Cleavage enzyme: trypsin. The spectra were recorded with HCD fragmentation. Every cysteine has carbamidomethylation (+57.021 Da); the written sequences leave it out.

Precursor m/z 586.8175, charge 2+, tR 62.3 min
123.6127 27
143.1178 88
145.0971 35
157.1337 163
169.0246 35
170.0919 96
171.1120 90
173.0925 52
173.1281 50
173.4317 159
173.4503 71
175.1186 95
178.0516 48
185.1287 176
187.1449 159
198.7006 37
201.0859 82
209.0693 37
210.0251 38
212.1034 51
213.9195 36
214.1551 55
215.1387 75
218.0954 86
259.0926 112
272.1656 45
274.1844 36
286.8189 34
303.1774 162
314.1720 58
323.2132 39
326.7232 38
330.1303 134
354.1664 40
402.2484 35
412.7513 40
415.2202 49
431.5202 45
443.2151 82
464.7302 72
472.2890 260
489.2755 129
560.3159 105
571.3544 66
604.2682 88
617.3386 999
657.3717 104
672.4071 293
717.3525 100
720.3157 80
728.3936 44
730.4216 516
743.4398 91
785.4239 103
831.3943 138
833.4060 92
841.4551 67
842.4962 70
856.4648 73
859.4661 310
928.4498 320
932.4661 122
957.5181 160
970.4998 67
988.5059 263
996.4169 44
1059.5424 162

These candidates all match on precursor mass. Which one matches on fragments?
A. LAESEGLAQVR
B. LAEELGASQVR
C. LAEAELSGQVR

Select B (LAEELGASQVR).

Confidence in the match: 99%
Ion assignments:
617.34 y6
730.42 y7
859.47 y8
988.51 y9
185.13 b2
157.13 a2
1059.54 y10
330.13 internal AEE
489.28 y4
259.09 internal EE
560.32 y5
175.12 y1
171.11 internal LG
143.12 internal LG-CO
443.22 b4
201.09 internal AE
841.46 y8-H2O
970.50 y9-H2O
314.17 b3
173.09 internal AE-CO
415.22 a4
274.18 y2
402.25 y3
Probable co-eluting peptide: TITAGAGSLAPGR [z=2] - b2 215.14, y7 657.37, y9 785.42, y10 856.46, y11 957.52